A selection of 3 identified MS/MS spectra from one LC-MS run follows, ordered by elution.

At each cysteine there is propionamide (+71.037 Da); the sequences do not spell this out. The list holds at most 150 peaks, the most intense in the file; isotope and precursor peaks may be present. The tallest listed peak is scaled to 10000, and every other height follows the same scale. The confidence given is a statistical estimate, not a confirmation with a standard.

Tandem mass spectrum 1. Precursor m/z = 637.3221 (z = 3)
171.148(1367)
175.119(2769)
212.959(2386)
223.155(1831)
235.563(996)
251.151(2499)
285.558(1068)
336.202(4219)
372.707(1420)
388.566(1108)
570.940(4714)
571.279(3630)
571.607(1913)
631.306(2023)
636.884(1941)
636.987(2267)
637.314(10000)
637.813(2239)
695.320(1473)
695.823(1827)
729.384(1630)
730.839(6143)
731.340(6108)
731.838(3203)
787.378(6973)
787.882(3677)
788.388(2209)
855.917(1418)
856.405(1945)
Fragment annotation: 175.119 is y1 | 372.707 is y6^2+ | 695.320 is y13^2+ | 730.839 is y14^2+ | 787.378 is y15^2+ | 855.917 is y16^2+ | 570.940 is y16^3+ | 336.202 is b3 | 171.148 is a2 | 631.306 is precursor-NH3^3+ | 636.987 is precursor^3+ | 223.155 is internal HL-CO | 251.151 is internal HL | 571.279 is y16^3+ 13C | 695.823 is y13^2+ 13C | 731.340 is y14^2+ 13C | 731.838 is y14^2+ 13C2 | 787.882 is y15^2+ 13C | 788.388 is y15^2+ 13C2
Best match: VVHLAEGGAESDQAVRDR selected as M+1
Chance of being right: 0.90
Elemental formula: C78H129N27O29 | Share of listed intensity explained: 70% | Bonds covered: 6 of 17 | Protein: Protein FAM234A (FAM234A, Q2HJE5) | Protein's organism: Bos taurus

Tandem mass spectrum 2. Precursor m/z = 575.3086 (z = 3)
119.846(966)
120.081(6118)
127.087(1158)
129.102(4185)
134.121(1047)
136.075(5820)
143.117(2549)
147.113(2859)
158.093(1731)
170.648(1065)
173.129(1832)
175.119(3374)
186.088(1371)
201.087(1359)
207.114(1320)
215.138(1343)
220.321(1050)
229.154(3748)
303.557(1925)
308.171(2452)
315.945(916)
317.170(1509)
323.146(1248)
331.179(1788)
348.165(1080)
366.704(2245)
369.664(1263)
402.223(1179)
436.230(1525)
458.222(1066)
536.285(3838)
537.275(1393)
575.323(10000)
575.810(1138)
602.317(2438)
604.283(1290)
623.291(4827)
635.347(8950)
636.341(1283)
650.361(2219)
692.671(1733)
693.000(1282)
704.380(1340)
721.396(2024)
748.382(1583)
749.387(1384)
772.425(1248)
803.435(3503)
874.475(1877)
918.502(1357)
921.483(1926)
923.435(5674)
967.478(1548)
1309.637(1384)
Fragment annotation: 229.154 is y2 | 650.361 is y6 | 721.396 is y7 | 921.483 is y9 | 308.171 is b3 | 536.285 is b5 | 635.347 is b6 | 366.704 is b7^2+ | 803.435 is b8 | 402.223 is b8^2+ | 874.475 is b9 | 748.382 is b15^2+ | 317.170 is y6-NH3^2+ | 704.380 is y7-NH3 | 143.117 is a2 | 323.146 is internal ANH | 436.230 is internal ANHL
Best match: GIHVEVPAAEANHLGPL
Chance of being right: 0.99
Elemental formula: C77H122N22O23 | Share of listed intensity explained: 35% | Bonds covered: 9 of 16

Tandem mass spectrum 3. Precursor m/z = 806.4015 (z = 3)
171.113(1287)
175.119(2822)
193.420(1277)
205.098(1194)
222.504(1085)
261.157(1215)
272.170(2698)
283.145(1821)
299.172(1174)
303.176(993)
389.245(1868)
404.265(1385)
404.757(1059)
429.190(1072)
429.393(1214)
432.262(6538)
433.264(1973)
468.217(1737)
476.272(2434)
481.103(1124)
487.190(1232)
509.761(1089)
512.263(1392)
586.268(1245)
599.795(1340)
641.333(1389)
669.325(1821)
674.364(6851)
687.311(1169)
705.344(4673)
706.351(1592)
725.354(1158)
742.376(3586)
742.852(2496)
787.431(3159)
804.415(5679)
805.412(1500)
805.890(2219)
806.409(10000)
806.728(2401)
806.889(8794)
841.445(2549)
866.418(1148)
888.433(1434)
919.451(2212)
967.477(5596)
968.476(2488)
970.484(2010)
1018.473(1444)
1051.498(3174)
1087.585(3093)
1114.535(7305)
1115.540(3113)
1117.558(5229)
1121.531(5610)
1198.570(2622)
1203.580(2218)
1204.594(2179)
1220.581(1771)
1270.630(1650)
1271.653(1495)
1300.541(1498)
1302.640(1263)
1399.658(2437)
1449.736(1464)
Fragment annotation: 389.245 is y3 | 476.272 is y4 | 705.344 is y6 | 804.415 is y7 | 967.477 is y8 | 1114.535 is y9 | 1270.630 is y11 | 1399.658 is y12 | 432.262 is b4 | 1203.580 is b11 | 1302.640 is b12 | 1449.736 is b13 | 725.354 is b13^2+ | 404.265 is a4 | 586.268 is internal PNM[+15.9949]QV | 433.264 is b4 13C | 706.351 is y6 13C | 805.412 is y7 13C | 968.476 is y8 13C | 1115.540 is y9 13C | 1204.594 is b11 13C
Best match: KGFVPNM[+15.9949]QVEGVFYVNDSLEK selected as M+1
Chance of being right: 0.98
Elemental formula: C109H166N26O34S | Share of listed intensity explained: 36% | Bonds covered: 10 of 20 | Protein: RNA-splicing ligase RtcB homolog (RTCB, Q5E9T9) | Protein's organism: Bos taurus

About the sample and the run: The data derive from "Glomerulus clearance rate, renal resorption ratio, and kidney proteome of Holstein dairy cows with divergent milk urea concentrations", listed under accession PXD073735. Source organism: Bos taurus. Sample conditions: strain: German Holstein; material: kidney cortex and medulla; medium: total mixed ration, 15% crude protein. Proteins were digested with trypsin. Data were collected on Q Exactive HF.